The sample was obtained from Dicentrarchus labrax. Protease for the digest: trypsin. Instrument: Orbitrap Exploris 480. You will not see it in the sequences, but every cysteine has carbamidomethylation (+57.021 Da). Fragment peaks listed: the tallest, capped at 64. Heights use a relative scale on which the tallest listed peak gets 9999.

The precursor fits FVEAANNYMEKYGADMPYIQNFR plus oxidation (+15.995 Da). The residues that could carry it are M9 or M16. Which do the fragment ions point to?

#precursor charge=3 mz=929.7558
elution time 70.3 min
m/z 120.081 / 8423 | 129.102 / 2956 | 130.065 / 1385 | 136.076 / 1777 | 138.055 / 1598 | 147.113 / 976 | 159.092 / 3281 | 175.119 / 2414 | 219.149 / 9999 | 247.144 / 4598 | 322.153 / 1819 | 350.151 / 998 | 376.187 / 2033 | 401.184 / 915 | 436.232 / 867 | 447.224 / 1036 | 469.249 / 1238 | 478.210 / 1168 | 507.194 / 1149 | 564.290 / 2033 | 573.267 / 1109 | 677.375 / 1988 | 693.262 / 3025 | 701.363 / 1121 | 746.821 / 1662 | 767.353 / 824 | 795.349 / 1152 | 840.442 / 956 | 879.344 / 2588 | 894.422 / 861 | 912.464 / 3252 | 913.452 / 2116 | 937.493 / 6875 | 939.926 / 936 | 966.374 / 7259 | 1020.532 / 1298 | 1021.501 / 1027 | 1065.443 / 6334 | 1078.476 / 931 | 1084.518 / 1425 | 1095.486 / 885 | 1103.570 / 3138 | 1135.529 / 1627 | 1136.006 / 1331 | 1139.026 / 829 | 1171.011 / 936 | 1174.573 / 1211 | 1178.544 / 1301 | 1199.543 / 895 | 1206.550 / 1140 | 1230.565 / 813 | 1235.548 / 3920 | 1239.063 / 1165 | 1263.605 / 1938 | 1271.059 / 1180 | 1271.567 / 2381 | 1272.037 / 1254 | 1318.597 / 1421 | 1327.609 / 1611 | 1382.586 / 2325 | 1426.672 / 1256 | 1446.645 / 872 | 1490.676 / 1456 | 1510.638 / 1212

y8+ at 1084.518, y11+ at 1327.609 and y12+ at 1490.676 can be explained by M16 but not by M9. The modification sits at M16, so the peptide is FVEAANNYMEKYGADM[Oxidation]PYIQNFR.

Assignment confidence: 99%
What each peak is: 120.08 (immonium F) | 136.08 (immonium Y) | 175.12 (y1+) | 219.15 (a2+) | 247.14 (b2+) | 376.19 (b3+) | 436.23 (y3+) | 447.22 (b4+) | 469.25 (y7++) | 564.29 (y4+) | 677.38 (y5+) | 840.44 (y6+) | 937.49 (y7+) | 939.93 (y15++) | 1020.53 (y8-CH4SO+) | 1078.48 (y17++) | 1084.52 (y8+) | 1139.03 (y19-CH4SO++) | 1171.01 (y19++) | 1199.54 (y9+) | 1206.55 (y20++) | 1239.06 (y21-CH4SO++) | 1263.61 (y11-CH4SO+) | 1271.06 (y21++) | 1271.57 (y21++ isotope) | 1327.61 (y11+) | 1426.67 (y12-CH4SO+) | 1490.68 (y12+)
Probably mixed in: WYQM[Oxidation]GIVSWGEGCDR, 2+, precursor 930.40. Ions: 350.15 (b2+) | 478.21 (b3+) | 693.26 (y6+) | 795.35 (b6+) | 879.34 (y7+) | 894.42 (b7+) | 966.37 (y8+) | 1065.44 (y9+) | 1235.55 (y11+) | 1382.59 (y12+) | 1510.64 (y13+)